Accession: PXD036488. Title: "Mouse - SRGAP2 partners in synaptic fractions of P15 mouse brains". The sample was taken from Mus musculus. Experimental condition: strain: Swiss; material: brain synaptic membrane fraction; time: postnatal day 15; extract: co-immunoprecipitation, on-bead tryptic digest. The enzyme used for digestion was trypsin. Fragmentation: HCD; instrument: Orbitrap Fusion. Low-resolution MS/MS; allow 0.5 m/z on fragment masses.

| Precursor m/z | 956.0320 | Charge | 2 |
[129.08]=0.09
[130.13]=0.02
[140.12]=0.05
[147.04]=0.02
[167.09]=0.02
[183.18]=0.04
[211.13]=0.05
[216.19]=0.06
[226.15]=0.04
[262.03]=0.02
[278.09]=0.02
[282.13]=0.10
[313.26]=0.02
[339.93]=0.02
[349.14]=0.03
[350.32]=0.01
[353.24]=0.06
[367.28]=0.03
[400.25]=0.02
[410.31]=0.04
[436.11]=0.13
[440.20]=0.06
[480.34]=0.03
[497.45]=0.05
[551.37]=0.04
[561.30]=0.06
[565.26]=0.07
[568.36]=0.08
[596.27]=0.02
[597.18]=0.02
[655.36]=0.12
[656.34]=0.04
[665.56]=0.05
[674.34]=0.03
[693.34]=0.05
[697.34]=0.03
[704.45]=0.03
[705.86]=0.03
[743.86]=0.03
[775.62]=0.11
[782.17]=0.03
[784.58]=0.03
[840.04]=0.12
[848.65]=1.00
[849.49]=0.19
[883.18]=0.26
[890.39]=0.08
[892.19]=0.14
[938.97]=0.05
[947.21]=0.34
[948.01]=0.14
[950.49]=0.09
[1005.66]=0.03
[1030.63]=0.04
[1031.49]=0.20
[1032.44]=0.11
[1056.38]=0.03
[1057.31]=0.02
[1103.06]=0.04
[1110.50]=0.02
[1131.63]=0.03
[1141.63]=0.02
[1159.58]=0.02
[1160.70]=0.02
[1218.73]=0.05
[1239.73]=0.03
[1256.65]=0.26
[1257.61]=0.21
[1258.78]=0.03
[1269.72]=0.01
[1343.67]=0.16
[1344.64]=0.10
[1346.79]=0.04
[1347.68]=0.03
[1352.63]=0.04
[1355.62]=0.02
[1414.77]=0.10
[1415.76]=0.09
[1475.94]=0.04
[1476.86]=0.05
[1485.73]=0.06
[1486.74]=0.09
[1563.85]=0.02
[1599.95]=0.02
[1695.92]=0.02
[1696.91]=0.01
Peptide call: SKPLAASPKPGALKESSDK (99%)
Chemical formula: C83H143N23O28; Precursor mass error: +1.1 ppm; Explained intensity: 62%; Bond coverage: 14 of 18; Neutral mass: 1910.049 Da
Peak labels: 129.08 [y1-H2O]; 147.04 [y1]; 216.19 [b2]; 262.03 [y2]; 313.26 [b3]; 349.14 [y3]; 436.11 [y4]; 480.34 [b5-NH3]; 551.37 [b6-NH3]; 565.26 [y5]; 568.36 [b6]; 655.36 [b7]; 656.34 [b7 M+1]; 693.34 [y6]; 848.65 [y17++]; 883.18 [b18++]; 947.21 [p-H2O++]; 1031.49 [y10]; 1032.44 [y10 M+1]; 1141.63 [y11-H2O]; 1159.58 [y11]; 1160.70 [y11 M+1]; 1218.73 [b13]; 1256.65 [y12]; 1257.61 [y12 M+1]; 1343.67 [y13]; 1344.64 [y13 M+1]; 1346.79 [b14]; 1347.68 [b14 M+1]; 1414.77 [y14]; 1415.76 [y14 M+1]; 1475.94 [b15]; 1485.73 [y15]; 1695.92 [y17]; 1696.91 [y17 M+1]